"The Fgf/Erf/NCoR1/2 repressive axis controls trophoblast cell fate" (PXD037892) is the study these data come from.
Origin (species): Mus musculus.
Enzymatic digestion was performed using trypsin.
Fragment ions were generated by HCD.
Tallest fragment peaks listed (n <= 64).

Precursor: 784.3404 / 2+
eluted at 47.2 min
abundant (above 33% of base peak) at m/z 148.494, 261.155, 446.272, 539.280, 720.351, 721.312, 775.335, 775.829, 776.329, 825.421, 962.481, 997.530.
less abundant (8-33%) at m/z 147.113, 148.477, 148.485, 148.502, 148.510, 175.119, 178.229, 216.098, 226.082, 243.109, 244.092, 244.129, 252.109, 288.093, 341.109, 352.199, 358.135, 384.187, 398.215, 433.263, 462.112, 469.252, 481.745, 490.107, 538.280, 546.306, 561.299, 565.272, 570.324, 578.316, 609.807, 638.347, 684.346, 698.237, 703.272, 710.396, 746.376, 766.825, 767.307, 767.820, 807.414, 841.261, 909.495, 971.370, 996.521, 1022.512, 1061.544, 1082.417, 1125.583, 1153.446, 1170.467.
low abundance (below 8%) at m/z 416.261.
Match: QDNC[Methylthio]VHDLQAHNK
Conf.: 99%
Molecular formula: C62H98N22O22S2 | Precursor error: -0.3 ppm | Intensity explained: 43% | From protein: F-box-like/WD repeat-containing protein TBL1XR1 (Tbl1xr1, Q8BHJ5) | Taxon: Mus musculus | Measured neutral mass: 1566.666 Da
Assignments:
* 147.113 = y1+
* 216.098 = a2+
* 226.082 = b2-H2O+
* 244.092 = b2+
* 244.129 = y2-NH3+
* 261.155 = y2+
* 341.109 = b3-NH3+
* 358.135 = b3+
* 398.215 = y3+
* 469.252 = y4+
* 481.745 = y8++
* 490.107 = b4-NH3+
* 710.396 = y6+
* 775.335 = prec-H2O++
* 775.829 = prec-NH3++
* 776.329 = prec-NH3++ M+1
* 807.414 = y7-H2O+
* 825.421 = y7+
* 841.261 = b7-NH3+
* 962.481 = y8+
* 971.370 = b8+
* 1061.544 = y9+
* 1153.446 = b10-NH3+
* 1170.467 = b10+